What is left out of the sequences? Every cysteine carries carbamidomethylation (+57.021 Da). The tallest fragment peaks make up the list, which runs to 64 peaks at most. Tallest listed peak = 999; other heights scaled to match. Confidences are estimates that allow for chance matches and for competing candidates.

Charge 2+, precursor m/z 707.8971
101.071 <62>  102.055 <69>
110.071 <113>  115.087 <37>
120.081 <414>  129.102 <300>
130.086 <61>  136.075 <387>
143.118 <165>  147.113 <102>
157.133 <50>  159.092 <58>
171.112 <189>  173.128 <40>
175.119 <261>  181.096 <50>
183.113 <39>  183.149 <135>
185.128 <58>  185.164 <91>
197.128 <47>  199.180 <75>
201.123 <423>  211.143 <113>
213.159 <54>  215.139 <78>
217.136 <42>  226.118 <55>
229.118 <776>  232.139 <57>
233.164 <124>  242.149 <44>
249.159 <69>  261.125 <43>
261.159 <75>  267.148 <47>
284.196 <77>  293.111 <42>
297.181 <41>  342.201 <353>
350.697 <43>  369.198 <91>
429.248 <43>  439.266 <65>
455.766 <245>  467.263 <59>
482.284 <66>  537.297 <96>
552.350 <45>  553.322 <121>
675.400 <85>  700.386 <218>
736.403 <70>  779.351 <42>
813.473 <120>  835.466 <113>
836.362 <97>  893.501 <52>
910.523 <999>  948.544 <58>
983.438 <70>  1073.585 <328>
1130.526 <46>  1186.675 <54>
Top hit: DLIYPLFAIHGR (very high)
Bonds covered: 10 of 11
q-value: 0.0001
Labelled peaks:
101.071 <62>[?]  102.055 <69>[?]
110.071 <113>[imm(H)]  115.087 <37>[?]
120.081 <414>[imm(F)]  129.102 <300>[?]
130.086 <61>[?]  136.075 <387>[imm(Y)]
143.118 <165>[?]  147.113 <102>[?]
157.133 <50>[AI-CO internal]  159.092 <58>[?]
171.112 <189>[?]  173.128 <40>[?]
175.119 <261>[y1]  181.096 <50>[?]
183.113 <39>[?]  183.149 <135>[PL-CO internal]
185.128 <58>[AI internal]  185.164 <91>[?]
197.128 <47>[?]  199.180 <75>[?]
201.123 <423>[a2]  211.143 <113>[PL internal]
213.159 <54>[?]  215.139 <78>[?]
217.136 <42>[?]  226.118 <55>[?]
229.118 <776>[b2]  232.139 <57>[y2]
233.164 <124>[LF-CO internal]  242.149 <44>[?]
249.159 <69>[?]  261.125 <43>[YP internal]
261.159 <75>[LF internal]  267.148 <47>[?]
284.196 <77>[?]  293.111 <42>[?]
297.181 <41>[?]  342.201 <353>[b3]
350.697 <43>[y6 2+]  369.198 <91>[y3]
429.248 <43>[PLFA internal]  439.266 <65>[?]
455.766 <245>[y8 2+]  467.263 <59>[?]
482.284 <66>[y4]  537.297 <96>[y9 2+]
552.350 <45>[?]  553.322 <121>[y5]
675.400 <85>[?]  700.386 <218>[y6]
736.403 <70>[?]  779.351 <42>[?]
813.473 <120>[y7]  835.466 <113>[?]
836.362 <97>[?]  893.501 <52>[y8-NH3]
910.523 <999>[y8]  948.544 <58>[?]
983.438 <70>[?]  1073.585 <328>[y9]
1130.526 <46>[?]  1186.675 <54>[y10]

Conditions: The analysed material came from Moorella thermoacetica ATCC 39073. Sample details: strain: ATCC 39073; material: spores; treatment: sporulation at 55 °C; medium: meat liver agar; extract: total spore protein extract. Enzyme: trypsin. MS/MS on Exactive Plus, fragmentation by HCD.